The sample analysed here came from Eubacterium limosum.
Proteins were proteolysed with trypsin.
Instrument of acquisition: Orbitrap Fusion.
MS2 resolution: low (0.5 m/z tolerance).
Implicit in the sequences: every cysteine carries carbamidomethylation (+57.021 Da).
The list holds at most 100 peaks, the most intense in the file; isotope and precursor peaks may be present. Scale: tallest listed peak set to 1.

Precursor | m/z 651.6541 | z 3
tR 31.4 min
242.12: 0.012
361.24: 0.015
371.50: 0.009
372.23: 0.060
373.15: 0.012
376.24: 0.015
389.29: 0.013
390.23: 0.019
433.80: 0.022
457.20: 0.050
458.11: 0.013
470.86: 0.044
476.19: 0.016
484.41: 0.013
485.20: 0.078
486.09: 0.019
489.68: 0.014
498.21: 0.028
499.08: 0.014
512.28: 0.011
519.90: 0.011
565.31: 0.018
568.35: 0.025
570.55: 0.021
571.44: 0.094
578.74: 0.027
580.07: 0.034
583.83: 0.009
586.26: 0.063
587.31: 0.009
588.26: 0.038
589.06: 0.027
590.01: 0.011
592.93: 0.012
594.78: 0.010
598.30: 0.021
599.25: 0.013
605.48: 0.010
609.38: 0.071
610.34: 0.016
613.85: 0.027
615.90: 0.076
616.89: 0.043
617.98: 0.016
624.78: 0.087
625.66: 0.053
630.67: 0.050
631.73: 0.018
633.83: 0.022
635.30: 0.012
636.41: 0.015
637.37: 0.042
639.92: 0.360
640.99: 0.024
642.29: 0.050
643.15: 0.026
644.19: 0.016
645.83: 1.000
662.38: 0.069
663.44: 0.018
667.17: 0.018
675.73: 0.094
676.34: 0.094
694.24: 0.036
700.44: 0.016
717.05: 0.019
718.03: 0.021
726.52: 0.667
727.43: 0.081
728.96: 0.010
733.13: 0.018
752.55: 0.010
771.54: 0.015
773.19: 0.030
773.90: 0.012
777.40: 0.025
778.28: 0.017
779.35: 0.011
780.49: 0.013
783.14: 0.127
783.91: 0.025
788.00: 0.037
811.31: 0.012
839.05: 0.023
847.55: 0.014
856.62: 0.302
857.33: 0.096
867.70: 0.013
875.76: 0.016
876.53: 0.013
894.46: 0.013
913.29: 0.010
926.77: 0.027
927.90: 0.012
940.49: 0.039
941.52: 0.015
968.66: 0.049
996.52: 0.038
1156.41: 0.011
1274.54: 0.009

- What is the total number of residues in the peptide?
  16 residues.

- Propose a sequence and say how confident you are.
  QIFITGHSEYDWDTLK
Conf.: near certain, 99%

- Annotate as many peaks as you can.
  372.23 b3-NH3
373.15 b3-NH3 M+1
470.86 y7++
571.44 y14+++
578.74 y9++
586.26 b5-NH3
587.31 b5-NH3 M+1
642.29 b6-H2O
643.15 b6-H2O M+1
645.83 prec-H2O+++
662.38 y5
663.44 y5 M+1
675.73 y11++
726.52 y12++
777.40 y6
783.14 y13++
856.62 y14++
940.49 y7
941.52 y7 M+1
996.52 b9-NH3

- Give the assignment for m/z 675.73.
  m/z 675.73 is assigned as y11++, that is, the last 11 residues (GHSEYDWDTLK), charge 2+.

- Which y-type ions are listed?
  y5, y6, y7, y9, y11, y12, y13 and y14.

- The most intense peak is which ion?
  That peak, m/z 645.83, is prec-H2O+++: the whole peptide after loss of water.

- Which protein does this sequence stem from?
  Homoserine O-acetyltransferase (metA, A0A6N3E5W5), residues 229 to 244 (other genes whose proteins hold it: 1).